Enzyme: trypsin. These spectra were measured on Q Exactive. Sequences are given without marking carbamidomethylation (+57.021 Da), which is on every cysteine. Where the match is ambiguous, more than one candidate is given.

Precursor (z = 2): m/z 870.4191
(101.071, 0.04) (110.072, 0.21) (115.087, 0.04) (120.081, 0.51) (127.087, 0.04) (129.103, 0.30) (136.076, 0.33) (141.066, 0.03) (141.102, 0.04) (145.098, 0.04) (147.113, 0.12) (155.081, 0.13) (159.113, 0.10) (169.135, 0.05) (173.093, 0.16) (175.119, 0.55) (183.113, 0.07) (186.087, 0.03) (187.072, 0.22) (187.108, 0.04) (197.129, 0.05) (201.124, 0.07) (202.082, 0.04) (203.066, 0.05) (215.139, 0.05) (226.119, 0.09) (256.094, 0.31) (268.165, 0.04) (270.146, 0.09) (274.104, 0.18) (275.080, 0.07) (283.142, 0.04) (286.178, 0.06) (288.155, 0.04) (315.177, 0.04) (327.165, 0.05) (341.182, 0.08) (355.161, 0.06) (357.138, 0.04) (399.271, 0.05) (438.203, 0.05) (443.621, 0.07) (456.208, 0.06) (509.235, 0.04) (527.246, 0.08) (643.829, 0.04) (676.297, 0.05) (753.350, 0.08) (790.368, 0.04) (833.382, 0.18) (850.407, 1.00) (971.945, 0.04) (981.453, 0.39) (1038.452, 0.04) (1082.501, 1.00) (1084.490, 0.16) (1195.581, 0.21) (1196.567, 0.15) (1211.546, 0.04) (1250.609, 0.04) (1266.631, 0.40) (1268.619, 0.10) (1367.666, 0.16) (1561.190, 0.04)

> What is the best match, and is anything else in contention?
{"ADSVTAITMPGFGTTDR": 0.99}

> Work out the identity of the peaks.
175.12 -> y1, 753.35 -> y7, 850.41 -> y8, 981.45 -> y9, 1082.50 -> y10, 1195.58 -> y11, 1367.67 -> y13, 187.07 -> b2, 274.10 -> b3, 833.38 -> y8-NH3, 256.09 -> b3-H2O, 355.16 -> b4-H2O, 456.21 -> b5-H2O, 527.25 -> b6-H2O, 127.09 -> PG-CO internal, 145.10 -> TA-CO internal, 155.08 -> PG internal, 159.11 -> SV-CO internal, 173.09 -> TA internal, 183.11 -> VT-H2O internal, 187.11 -> SV internal, 197.13 -> IT-H2O internal, 201.12 -> VT internal, 203.07 -> DS internal, 215.14 -> IT internal, 268.17 -> TAI-H2O internal, 270.15 -> SVT-H2O internal, 286.18 -> TAI internal, 288.16 -> SVT internal, 120.08 -> immonium F